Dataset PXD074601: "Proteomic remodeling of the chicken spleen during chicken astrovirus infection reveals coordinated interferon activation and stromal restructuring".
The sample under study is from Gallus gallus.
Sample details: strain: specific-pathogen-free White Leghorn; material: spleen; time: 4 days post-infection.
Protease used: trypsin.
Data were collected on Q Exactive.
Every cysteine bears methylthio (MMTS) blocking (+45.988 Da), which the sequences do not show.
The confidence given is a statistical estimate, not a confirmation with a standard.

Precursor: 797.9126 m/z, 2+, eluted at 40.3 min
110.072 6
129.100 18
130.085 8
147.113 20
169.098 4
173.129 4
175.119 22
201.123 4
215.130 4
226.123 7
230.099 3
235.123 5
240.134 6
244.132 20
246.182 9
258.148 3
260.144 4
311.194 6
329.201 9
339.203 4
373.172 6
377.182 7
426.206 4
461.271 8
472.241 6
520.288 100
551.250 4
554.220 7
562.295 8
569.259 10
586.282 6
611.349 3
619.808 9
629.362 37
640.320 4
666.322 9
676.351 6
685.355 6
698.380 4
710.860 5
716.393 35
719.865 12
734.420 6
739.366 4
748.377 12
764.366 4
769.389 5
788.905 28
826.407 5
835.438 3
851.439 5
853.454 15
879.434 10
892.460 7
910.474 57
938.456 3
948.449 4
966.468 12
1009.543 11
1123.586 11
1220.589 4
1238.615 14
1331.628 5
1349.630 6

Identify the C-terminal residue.
K, lysine.

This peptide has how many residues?
Length: 17 residues.

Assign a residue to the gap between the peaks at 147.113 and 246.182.
Gap: 99.069 | Match: valine (V) | Residue mass: 99.068

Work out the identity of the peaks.
110.072 immonium H
129.100 a2
130.085 y1-NH3
147.113 y1
169.098 int. PA
173.129 int. SL-CO
201.123 int. SL
226.123 b3-H2O
244.132 b3
246.182 y2
339.203 b4-H2O
373.172 int. GSLD
461.271 y5
472.241 b5
562.295 y12++
569.259 b6-NH3
586.282 b6
611.349 y7-H2O
619.808 y13++
629.362 y7
666.322 b15-H2O++
676.351 y14++
685.355 b7
698.380 y8-H2O
710.860 y15-H2O++
716.393 y8
719.865 y15++
739.366 y16-H2O++
748.377 y16++
788.905 p-H2O++
835.438 y9-H2O
851.439 a9
853.454 y9
879.434 b9
892.460 y10-H2O
910.474 y10
948.449 b10-H2O
966.468 b10
1009.543 y11
1123.586 y12
1220.589 y13-H2O
1238.615 y13
1331.628 b15-H2O
1349.630 b15

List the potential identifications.
VGSLDNVGHSPAGGTVK
Probability: 0.99

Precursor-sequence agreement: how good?
Referenced to the computed m/z of 797.9128, the error is -0.3 ppm.

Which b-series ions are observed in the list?
b3, b5, b6, b7, b9, b10 and b15.

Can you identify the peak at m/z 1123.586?
Ion: y12. m/z: 1123.586. Corresponds to the last 12 residues (NVGHSPAGGTVK), charge 1+.

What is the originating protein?
Microtubule-associated protein (MAP4, A0A8V1A3F3), residues 1003 to 1019.